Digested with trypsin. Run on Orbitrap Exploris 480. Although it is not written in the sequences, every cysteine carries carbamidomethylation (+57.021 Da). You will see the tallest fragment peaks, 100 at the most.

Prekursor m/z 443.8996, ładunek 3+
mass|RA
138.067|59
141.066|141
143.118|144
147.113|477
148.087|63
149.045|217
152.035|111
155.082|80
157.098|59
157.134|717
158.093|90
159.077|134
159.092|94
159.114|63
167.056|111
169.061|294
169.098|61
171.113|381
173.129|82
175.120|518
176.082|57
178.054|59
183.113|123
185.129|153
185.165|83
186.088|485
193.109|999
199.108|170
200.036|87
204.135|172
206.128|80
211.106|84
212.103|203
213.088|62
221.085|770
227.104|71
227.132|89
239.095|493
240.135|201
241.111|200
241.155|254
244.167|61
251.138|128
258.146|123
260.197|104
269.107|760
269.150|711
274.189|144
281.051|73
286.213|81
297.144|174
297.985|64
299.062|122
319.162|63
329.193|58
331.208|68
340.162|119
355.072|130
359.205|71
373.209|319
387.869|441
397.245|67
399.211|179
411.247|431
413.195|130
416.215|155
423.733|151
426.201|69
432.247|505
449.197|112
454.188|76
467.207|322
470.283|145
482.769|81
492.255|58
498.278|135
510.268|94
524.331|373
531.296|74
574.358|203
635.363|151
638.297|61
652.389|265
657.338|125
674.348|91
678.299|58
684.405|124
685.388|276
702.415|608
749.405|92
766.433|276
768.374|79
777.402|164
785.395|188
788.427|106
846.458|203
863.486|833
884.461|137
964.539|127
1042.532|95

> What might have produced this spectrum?
HMPTPNQLHVR [0.99]

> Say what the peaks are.
ion	m/z
y7	863.486
b2	269.107
y1	175.120
y7²⁺	432.247
y3	411.247
y4	524.331
b4	467.207
y6	766.433
y5	652.389
y7-NH3	846.458
a2	241.111
y7-NH3²⁺	423.733
y5-NH3	635.363
y2	274.189
y8	964.539
internal-PNQ	340.162
b4-H2O	449.197
y6-NH3	749.405
y1-NH3	158.093
y8²⁺	482.769
y3²⁺	206.128
y9²⁺	531.296
b6	678.299

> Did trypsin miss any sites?
No site was missed.

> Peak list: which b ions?
b2, b4 and b6.

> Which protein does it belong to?
Malate synthase (MS1, Q6X898), residues 384 to 394.

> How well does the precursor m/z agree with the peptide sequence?
theoretical_mz=443.8997; error=-0.2 ppm.